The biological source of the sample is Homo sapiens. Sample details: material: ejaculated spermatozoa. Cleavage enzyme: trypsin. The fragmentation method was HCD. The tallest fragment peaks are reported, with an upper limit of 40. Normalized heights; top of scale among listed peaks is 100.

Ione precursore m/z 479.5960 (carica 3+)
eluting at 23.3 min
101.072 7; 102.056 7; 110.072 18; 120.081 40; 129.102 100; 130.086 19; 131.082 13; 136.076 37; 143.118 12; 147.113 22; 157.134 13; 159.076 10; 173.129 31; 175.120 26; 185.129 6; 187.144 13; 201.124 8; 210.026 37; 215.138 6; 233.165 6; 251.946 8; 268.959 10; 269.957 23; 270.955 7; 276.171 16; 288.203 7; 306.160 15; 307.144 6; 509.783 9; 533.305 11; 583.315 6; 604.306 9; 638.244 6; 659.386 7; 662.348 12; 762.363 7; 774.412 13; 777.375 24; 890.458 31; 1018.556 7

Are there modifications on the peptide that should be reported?
Negative.

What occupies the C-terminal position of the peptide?
Residue: lysine (K).

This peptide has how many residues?
It has 12 residues.

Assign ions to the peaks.
- 147.113: y1
- 533.305: y4
- 662.348: y5
- 777.375: y6
- 890.458: y7
- 1018.556: y8
- 509.783: y8^2
- 583.315: y9^2
- 159.076: b2
- 129.102: y1-18
- 130.086: y1-17
- 131.082: a2
- 102.056: immonium E
- 120.081: immonium F

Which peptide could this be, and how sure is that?
#1 TGLFKIDETREK (almost certain)

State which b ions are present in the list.
b2.

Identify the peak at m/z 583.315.
The peak at m/z 583.315 is assigned to y9^2, which represents the last 9 residues (FKIDETREK), charge 2+.

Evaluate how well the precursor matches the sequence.
The theoretical value, m/z 479.5963, yields a relative error of -0.6 ppm.

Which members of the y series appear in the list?
y1, y4, y5, y6, y7, y8 and y9.